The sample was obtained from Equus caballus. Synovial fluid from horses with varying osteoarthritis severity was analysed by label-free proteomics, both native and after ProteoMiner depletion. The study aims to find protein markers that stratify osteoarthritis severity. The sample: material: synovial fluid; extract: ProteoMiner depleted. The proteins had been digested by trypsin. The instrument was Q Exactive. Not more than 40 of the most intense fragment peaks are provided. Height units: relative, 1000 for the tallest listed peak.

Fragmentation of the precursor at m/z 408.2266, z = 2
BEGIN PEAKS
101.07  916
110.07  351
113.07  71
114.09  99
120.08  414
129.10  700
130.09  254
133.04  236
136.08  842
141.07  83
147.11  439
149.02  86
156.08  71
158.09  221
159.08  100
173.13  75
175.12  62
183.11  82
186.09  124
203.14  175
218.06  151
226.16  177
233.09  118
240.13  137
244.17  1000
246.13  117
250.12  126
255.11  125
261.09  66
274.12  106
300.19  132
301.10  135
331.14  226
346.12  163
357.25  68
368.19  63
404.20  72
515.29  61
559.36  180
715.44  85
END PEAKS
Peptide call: [Carbamidomethyl]-AGC[Carbamidomethyl]LIPK, probability 70%
Neutral mass: 814.439 Da
Ions assigned:
BEGIN PEAKS
101.07  916 "a1"
110.07  351 "none"
113.07  71 "none"
114.09  99 "none"
120.08  414 "none"
129.10  700 "y1-H2O"
130.09  254 "y1-NH3"
133.04  236 "C(cam) immonium"
136.08  842 "none"
141.07  83 "none"
147.11  439 "y1"
149.02  86 "none"
156.08  71 "none"
158.09  221 "a2"
159.08  100 "none"
173.13  75 "none"
175.12  62 "none"
183.11  82 "none"
186.09  124 "b2"
203.14  175 "none"
218.06  151 "none"
226.16  177 "y2-H2O"
233.09  118 "none"
240.13  137 "none"
244.17  1000 "y2"
246.13  117 "none"
250.12  126 "none"
255.11  125 "none"
261.09  66 "none"
274.12  106 "none"
300.19  132 "none"
301.10  135 "none"
331.14  226 "GC[Carbamidomethyl]L internal"
346.12  163 "b3"
357.25  68 "y3"
368.19  63 "none"
404.20  72 "none"
515.29  61 "none"
559.36  180 "none"
715.44  85 "none"
END PEAKS